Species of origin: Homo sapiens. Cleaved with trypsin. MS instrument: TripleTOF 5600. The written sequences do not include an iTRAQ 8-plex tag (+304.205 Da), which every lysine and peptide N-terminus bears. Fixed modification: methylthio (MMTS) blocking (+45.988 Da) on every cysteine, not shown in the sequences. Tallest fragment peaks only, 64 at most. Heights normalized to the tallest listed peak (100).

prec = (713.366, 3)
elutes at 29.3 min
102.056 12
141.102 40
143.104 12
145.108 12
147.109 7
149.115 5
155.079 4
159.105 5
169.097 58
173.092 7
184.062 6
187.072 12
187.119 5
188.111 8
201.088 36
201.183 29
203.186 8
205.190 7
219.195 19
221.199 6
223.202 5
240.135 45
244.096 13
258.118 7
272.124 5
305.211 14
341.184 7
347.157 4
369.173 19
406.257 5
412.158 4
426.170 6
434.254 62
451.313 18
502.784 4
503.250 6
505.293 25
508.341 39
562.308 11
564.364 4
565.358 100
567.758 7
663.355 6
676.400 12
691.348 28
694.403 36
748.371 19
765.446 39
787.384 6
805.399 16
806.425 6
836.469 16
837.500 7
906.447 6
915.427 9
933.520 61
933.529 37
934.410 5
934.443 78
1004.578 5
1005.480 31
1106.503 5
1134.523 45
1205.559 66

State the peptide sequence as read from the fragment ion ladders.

The precursor appears at m/z 713.366 with charge 3+; its neutral mass is 2137.076 Da.

y series, C-terminal end first, starting from the mass of water plus a proton (19.018):
y1 451.313: +432.295 = K(+304.21)
y2 508.341: +57.028 = G
y3 565.358: +57.017 = G
y4 694.403: +129.045 = E
y5 765.446: +71.043 = A
y6 836.469: +71.023 = A
y7 933.529: +97.060 = P
y8 1004.578: +71.049 = A
Last y ion to whole peptide (MH+): 1133.51 = an unread stretch

b series, reading in from the N-terminus, initial value a proton (1.007):
b1 434.254: +433.247 = E with the terminal +304.21
b2 505.293: +71.039 = A
b3 562.308: +57.015 = G
b4 691.348: +129.040 = E
b5 748.371: +57.023 = G
b6 805.399: +57.028 = G
b7 934.443: +129.044 = E
b8 1005.480: +71.037 = A
b9 1134.523: +129.043 = E
b10 1205.559: +71.036 = A

The matching sequence is EAGEGGEAEAPAAEGGK, which has a calculated mass of 2137.075 Da.

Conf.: confident
Peak assignments: 102.056 = imm(E); 141.102 = internal-AP-CO; 169.097 = internal-AP; 173.092 = internal-EA-CO; 187.072 = internal-GE; 201.088 = internal-EA; 240.135 = internal-APA; 272.124 = internal-AEA; 305.211 = whole tag; 406.257 = a1; 434.254 = b1; 451.313 = y1; 502.784 = y8++; 505.293 = b2; 508.341 = y2; 562.308 = b3; 565.358 = y3; 676.400 = y4-H2O; 691.348 = b4; 694.403 = y4; 748.371 = b5; 765.446 = y5; 787.384 = b6-H2O; 805.399 = b6; 836.469 = y6; 906.447 = a7; 933.529 = y7; 934.443 = b7; 1004.578 = y8; 1005.480 = b8; 1134.523 = b9; 1205.559 = b10